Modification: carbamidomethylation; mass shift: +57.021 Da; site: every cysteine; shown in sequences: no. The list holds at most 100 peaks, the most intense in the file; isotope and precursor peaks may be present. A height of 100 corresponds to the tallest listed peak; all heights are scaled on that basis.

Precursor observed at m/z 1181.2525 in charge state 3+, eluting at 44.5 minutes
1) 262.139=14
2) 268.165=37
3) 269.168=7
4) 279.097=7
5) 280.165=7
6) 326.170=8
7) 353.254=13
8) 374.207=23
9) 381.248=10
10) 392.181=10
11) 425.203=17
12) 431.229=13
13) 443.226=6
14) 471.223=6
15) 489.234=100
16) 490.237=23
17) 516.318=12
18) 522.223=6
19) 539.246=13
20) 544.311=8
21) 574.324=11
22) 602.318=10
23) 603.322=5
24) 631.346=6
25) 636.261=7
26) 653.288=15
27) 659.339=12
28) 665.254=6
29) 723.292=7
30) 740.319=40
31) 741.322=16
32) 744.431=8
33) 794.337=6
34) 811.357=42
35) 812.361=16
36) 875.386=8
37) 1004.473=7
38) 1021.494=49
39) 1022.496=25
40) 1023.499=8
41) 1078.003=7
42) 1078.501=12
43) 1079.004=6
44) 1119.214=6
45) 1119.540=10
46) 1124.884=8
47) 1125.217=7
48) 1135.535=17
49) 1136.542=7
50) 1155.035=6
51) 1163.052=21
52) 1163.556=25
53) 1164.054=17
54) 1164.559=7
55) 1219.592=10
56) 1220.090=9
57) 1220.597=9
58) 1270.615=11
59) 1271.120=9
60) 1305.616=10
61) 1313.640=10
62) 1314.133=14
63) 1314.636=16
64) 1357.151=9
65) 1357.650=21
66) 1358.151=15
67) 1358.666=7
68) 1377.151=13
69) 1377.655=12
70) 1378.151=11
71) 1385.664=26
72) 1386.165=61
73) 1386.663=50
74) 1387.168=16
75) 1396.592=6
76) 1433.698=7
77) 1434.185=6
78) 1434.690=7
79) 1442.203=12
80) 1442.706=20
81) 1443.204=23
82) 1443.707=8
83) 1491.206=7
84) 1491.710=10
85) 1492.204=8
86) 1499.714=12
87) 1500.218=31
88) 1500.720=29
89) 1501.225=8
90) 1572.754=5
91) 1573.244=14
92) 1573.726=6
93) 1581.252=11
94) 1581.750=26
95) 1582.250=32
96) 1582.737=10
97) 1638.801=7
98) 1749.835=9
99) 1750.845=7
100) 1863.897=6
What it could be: {"GLPLYDLGSSTLGINRPFNNNYNPIASNNYDK": 0.99}
Modified residues: none
Chemical formula: C157H237N43O51
Theoretical neutral mass: 3540.7274 Da
Share of listed intensity explained: 84%
Backbone bonds with an ion: 18 of 31
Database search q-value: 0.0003
Neutral mass: 3540.736 Da
Order taken from the database: G1-P3, S10-T11, G13-I14, N15-Y22, P24-I25, D31-K32
Marked peaks: {"262.139": "y2 +DK", "425.203": "y3 +Y", "539.246": "y4 +N", "653.288": "y5 +N", "740.319": "y6 +S", "811.357": "y7 +A", "1021.494": "y9 +PI", "1135.535": "y10 +N", "1078.003": "y18++", "1163.052": "y20++ +GI", "1219.592": "y21++ +L", "1313.640": "y23++ +ST", "1357.151": "y24++ +S", "1385.664": "y25++ +G", "1442.203": "y26++ +L", "1499.714": "y27++ +D", "1581.252": "y28++ +Y", "268.165": "b3 +GLP", "381.248": "b4 +L", "544.311": "b5 +Y", "659.339": "b6 +D", "522.223": "y4-NH3", "636.261": "y5-NH3", "723.292": "y6-NH3", "794.337": "y7-NH3", "1004.473": "y9-NH3", "1377.151": "y25-NH3++", "1433.698": "y26-NH3++", "1491.206": "y27-NH3++", "353.254": "a4", "516.318": "a5", "631.346": "a6", "279.097": "int. YD", "374.207": "int. PLY", "392.181": "int. LYD", "489.234": "int. PLYD", "602.318": "int. PLYDL", "269.168": "b3 isotope", "490.237": "int. PLYD isotope", "603.322": "int. PLYDL isotope", "741.322": "y6 isotope", "812.361": "y7 isotope", "1022.496": "y9 isotope", "1023.499": "y9 2nd isotope", "1078.501": "y18++ isotope", "1079.004": "y18++ 2nd isotope", "1136.542": "y10 isotope", "1163.556": "y20++ isotope", "1164.054": "y20++ 2nd isotope", "1164.559": "y20++ 3rd isotope", "1220.090": "y21++ isotope", "1220.597": "y21++ 2nd isotope", "1314.133": "y23++ isotope", "1314.636": "y23++ 2nd isotope", "1357.650": "y24++ isotope", "1358.151": "y24++ 2nd isotope", "1377.655": "y25-NH3++ isotope", "1378.151": "y25-NH3++ 2nd isotope", "1386.165": "y25++ isotope", "1386.663": "y25++ 2nd isotope", "1387.168": "y25++ 3rd isotope", "1442.706": "y26++ isotope", "1443.204": "y26++ 2nd isotope", "1443.707": "y26++ 3rd isotope", "1491.710": "y27-NH3++ isotope", "1492.204": "y27-NH3++ 2nd isotope", "1500.218": "y27++ isotope", "1500.720": "y27++ 2nd isotope", "1501.225": "y27++ 3rd isotope", "1581.750": "y28++ isotope", "1582.250": "y28++ 2nd isotope"}

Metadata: The digestion used trypsin. Peptides were fragmented with HCD and the spectra were recorded on Q Exactive.